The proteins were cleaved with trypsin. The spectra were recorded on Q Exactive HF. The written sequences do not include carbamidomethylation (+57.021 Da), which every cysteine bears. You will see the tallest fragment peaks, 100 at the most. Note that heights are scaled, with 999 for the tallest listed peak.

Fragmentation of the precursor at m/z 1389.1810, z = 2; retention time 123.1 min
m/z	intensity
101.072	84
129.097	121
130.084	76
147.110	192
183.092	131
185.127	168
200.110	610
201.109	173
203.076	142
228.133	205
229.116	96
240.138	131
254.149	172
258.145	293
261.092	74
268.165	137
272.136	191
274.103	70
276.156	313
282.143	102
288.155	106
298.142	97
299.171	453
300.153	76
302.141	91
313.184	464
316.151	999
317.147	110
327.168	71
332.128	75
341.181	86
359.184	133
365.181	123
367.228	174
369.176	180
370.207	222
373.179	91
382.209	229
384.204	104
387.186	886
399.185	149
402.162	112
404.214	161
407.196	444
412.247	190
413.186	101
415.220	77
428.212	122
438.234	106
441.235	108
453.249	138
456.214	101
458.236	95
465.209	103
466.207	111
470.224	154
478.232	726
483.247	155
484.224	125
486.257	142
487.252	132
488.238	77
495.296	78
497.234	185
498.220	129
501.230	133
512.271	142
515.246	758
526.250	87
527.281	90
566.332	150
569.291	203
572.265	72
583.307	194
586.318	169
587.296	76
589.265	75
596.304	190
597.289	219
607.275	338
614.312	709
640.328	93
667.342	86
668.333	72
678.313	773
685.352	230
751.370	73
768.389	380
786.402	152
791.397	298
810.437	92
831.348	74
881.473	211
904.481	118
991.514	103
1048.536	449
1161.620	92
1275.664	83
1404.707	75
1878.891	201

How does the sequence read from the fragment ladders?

The precursor at m/z 1389.1810, charge 2+, has a neutral mass of 2776.347 Da.

y ladder (C-terminus first), start = water + proton (19.018):
y1 147.110: +128.092 = K
y2 276.156: +129.046 = E
y3 407.196: +131.040 = M
y4 478.232: +71.036 = A
y5 607.275: +129.043 = E
y6 678.313: +71.038 = A
y7 791.397: +113.084 = L/I
y8 904.481: +113.084 = L/I
y9 991.514: +87.033 = S
y10 1048.536: +57.022 = G
y11 1161.620: +113.084 = L/I
y12 1275.664: +114.044 = N
y13 1404.707: +129.043 = E
y? 1878.891: +474.184 = a gap of unknown composition
Between the last y ion and the whole peptide (MH+): 898.46 = a gap of unknown composition

b series from the N-terminal end, starting value H+ (1.007):
b? 316.151: +315.144 = a gap of unknown composition
b? 387.186: +71.035 = A
b? 515.246: +128.060 = Q
b? 614.312: +99.066 = V
b? 685.352: +71.040 = A
b? 786.402: +101.050 = T

Across the two ladders, b 786.402 to the complement of y 1878.891: 113.07 = L/I

From these steps alone: [315.144 Da]AQVATL[474.184 Da]ENLGSLLAEAMEK. L = Leu or Ile.

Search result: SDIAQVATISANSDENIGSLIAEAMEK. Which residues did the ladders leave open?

- SDI: calculated 315.143, observed 315.144
- SANSD: calculated 474.171, observed 474.184
Peptide mass: 2776.344 Da (calculated).

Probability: 99%
Peak annotations: imm Q at 101.07, y1-17 at 130.08, y1 at 147.11, int. IA at 185.13, int. QV at 228.13, int. DI at 229.12, y2-18 at 258.15, int. ME at 261.09, y2 at 276.16, a3 at 288.16, b3-18 at 298.14, int. AQV at 299.17, int. DIA at 300.15, b3 at 316.15, int. EAM at 332.13, b4-18 at 369.18, int. AQVA at 370.21, b4 at 387.19, y3 at 407.20, int. DIAQ at 428.21, y4 at 478.23, a5 at 487.25, b5-18 at 497.23, b5-17 at 498.22, b5 at 515.25, a6 at 586.32, y5-18 at 589.27, b6-18 at 596.30, b6-17 at 597.29, y5 at 607.28, b6 at 614.31, b7-18 at 667.34, y6 at 678.31, b7 at 685.35, y14-18(2+) at 751.37, b8-18 at 768.39, b8 at 786.40, y7 at 791.40, b9-18 at 881.47, y8 at 904.48, y9 at 991.51, y10 at 1048.54, y11 at 1161.62, y12 at 1275.66, y13 at 1404.71, y18 at 1878.89